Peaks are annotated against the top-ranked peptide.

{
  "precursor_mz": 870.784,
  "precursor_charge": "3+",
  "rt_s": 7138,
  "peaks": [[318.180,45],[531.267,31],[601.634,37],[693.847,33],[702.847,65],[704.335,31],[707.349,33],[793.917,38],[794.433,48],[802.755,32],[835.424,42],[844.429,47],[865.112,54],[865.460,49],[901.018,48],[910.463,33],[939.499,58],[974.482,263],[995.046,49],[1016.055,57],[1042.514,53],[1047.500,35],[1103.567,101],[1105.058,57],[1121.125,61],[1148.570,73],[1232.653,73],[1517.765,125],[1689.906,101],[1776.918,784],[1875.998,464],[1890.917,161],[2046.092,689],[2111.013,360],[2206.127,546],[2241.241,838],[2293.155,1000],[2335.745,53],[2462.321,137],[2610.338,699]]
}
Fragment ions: 1689.91 [y14], 1776.92 [y15], 1876.00 [y16], 995.05 [y17 2+], 2046.09 [y18], 2206.13 [y19], 1103.57 [y19 2+], 2293.16 [y20], 802.76 [y21 3+], 318.18 [b3], 865.11 [p-NH3 3+], 2610.34 [p]
Candidates, best first:
* FGLSC[Carbamidomethyl]GLVSTDRAQFEQLLLEAR (confidence 90%)
PTMs: carbamidomethylation on C5
Monoisotopic mass: 2609.3272 Da
Share of listed intensity explained: 61%
Bond coverage: 8 of 22
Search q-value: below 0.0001
Measured neutral mass: 2609.330 Da
Order not fixed by the main ion series: F1-G2, T10-R23

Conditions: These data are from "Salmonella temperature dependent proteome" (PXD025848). The analysed material came from Salmonella enterica subsp. enterica serovar Typhimurium str. 14028S. Recorded for this sample: strain: 14028s (NCTC 12023); genotype: wild type; material: whole cell lysate; treatment: growth temperature 20 °C; medium: LB medium. Proteins were digested with trypsin. Instrument | Q Exactive.